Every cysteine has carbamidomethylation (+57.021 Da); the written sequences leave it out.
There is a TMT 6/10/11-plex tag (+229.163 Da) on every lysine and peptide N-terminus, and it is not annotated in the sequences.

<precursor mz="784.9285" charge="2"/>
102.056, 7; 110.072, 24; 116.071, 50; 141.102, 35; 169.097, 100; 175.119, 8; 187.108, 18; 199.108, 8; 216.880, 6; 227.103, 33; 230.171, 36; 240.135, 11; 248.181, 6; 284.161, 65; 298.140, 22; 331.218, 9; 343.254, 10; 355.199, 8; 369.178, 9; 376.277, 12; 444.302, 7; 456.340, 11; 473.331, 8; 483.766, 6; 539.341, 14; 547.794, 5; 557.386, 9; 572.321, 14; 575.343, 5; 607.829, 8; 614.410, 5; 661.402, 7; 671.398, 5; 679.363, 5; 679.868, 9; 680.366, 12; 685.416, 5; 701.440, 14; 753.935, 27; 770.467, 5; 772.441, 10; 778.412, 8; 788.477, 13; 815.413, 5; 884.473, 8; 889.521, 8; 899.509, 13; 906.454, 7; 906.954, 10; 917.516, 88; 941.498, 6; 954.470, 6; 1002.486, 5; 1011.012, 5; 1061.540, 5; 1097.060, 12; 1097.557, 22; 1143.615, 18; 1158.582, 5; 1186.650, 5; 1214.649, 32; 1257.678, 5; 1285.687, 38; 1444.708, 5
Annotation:
  116.07 y1
  187.11 y2
  284.16 y3
  355.20 y4
  343.25 b1
  456.34 b2
  557.39 b3
  614.41 b4
  701.44 b5
  788.48 b6
  917.52 b7
  1143.62 b9
  1214.65 b10
  1285.69 b11
  169.10 y2-H2O
  770.47 b6-H2O
  899.51 b7-H2O
  889.52 a7
  1186.65 a10
  199.11 int EP-CO
  227.10 int EP
  240.14 int AAP
  298.14 int PEA
  369.18 int PEAA
  102.06 immonium E
  230.17 intact tag
Peptide call: ILTGSSEPEAAPAP
Match confidence: high, 90%
Molecular formula: C66[13C]4H114N15[15N]O24
Theoretical neutral mass: 1567.8296 Da
Explained intensity: 64%
Cleavages seen: 12 of 13
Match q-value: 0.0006
Source protein: ProSAAS (Pcsk1n, Q9QXU9)
Location: 202-215
Taxon: Rattus norvegicus
Cleavage: one end was not made by the enzyme

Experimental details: The specimen is from Rattus norvegicus. Proteolysis was carried out with trypsin. The fragmentation method was HCD, and the measurements were made on Q Exactive HF.